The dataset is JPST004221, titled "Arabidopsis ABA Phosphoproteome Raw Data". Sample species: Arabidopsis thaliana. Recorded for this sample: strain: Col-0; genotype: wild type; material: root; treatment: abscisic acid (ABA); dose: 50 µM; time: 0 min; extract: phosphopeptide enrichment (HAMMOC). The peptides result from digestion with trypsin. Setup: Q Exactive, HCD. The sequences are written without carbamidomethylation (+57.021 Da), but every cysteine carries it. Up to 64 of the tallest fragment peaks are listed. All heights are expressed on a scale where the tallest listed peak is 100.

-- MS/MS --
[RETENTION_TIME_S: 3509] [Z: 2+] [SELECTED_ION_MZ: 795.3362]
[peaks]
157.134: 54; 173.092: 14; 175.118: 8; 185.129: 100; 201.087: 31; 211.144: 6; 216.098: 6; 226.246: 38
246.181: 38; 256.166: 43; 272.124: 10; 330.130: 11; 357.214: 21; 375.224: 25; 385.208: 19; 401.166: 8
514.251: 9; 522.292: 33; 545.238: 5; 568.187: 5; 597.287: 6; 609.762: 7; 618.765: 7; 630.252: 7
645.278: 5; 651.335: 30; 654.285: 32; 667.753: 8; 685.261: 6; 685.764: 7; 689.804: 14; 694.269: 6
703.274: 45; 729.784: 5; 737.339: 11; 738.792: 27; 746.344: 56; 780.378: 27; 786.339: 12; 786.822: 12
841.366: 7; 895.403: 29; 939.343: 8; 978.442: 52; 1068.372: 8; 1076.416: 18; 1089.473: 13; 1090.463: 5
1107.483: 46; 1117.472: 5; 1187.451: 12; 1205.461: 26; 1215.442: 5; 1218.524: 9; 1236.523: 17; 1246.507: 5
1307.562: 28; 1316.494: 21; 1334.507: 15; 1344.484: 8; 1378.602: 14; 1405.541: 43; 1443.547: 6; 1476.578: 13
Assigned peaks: y2 at 246.181; y3 at 375.224; y4 at 522.292; y5 at 651.335; y6 at 780.378; y7 at 895.403; y8 at 1076.416; y9 at 1205.461; y10 at 1334.507; y10++ at 667.753; y11 at 1405.541; y11++ at 703.274; y12 at 1476.578; y12++ at 738.792; b2 at 185.129; b3 at 256.166; b4 at 385.208; b5 at 514.251; b8 at 939.343; b9 at 1068.372; b10 at 1215.442; b11 at 1344.484; b12 at 1443.547; y3-H2O at 357.214; y8-H3PO4 at 978.442; y9-H3PO4 at 1107.483; y9-H2O at 1187.451; y10-H3PO4 at 1236.523; y10-H2O at 1316.494; y10-H3PO4++ at 618.765; y11-H3PO4 at 1307.562; y11-H3PO4++ at 654.285; y11-H2O++ at 694.269; y12-H3PO4 at 1378.602; y12-H3PO4++ at 689.804; y12-H2O++ at 729.784; b6-H3PO4 at 597.287; b10-H3PO4 at 1117.472; b11-H3PO4 at 1246.507; a2 at 157.134; precursor-H3PO4++ at 746.344; precursor-NH3++ at 786.822; internal-AE-CO at 173.092; internal-AE at 201.087; internal-AAE at 272.124; internal-AEE at 330.130; internal-AAEE at 401.166
Assignment: IAAEET[Phospho]DEEFEVK
Conf.: almost certain
Modifications: phosphorylation on T6 | Elemental formula: C65H101N14O30P | Precursor error: +2.1 ppm | Intensity explained: 87% | Bonds covered: 12 of 12 | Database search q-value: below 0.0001 | Measured neutral mass: 1588.658 Da